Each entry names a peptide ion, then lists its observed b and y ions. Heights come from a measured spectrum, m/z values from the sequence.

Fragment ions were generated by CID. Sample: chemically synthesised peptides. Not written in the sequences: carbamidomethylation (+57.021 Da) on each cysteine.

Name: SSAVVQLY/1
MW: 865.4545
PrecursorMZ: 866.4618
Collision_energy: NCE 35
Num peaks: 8
345.177 4 b4
423.224 12 y3
444.245 11 b5
522.292 5 y4
572.304 16 b6
621.361 4 y5
685.388 100 b7
692.398 2 y6

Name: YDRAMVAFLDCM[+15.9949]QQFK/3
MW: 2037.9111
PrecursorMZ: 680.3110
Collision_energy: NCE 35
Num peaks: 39
253.622 2 b4^2
275.653 2 y4^2
294.181 23 y2
349.171 2 y5^2
368.676 1 b6^2
404.195 6 b7^2
422.240 12 y3
429.186 14 y6^2
435.199 6 b3
477.729 20 b8^2
486.699 18 y7^2
506.236 6 b4
534.271 40 b9^2
543.241 23 y8^2
550.298 33 y4
591.784 16 b10^2
616.776 33 y9^2
637.276 25 b5
652.294 73 y10^2
671.800 100 b11^2
697.334 17 y5
701.828 12 y11^2
736.345 15 b6
745.317 14 b12^2
767.349 16 y12^2
802.867 8 y13^2
807.382 24 b7
809.347 33 b13^2
857.364 27 y6
873.376 59 b14^2
880.918 16 y14^2
938.431 18 y15^2
946.910 90 b15^2
954.450 25 b8
972.391 52 y7
1067.534 15 b9
1085.475 16 y8
1182.561 7 b10
1232.544 5 y9

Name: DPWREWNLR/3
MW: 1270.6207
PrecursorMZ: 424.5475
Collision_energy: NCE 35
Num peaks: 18
175.119 2 y1
201.627 2 y3^2
213.087 7 b2
278.137 4 b4^2
288.203 6 y2
294.666 3 y4^2
342.659 6 b5^2
399.166 24 b3
402.246 20 y3
435.698 6 b6^2
437.238 19 y6^2
492.720 3 b7^2
530.278 100 y7^2
555.267 2 b4
578.804 7 y8^2
588.325 5 y4
684.310 2 b5
717.368 2 y5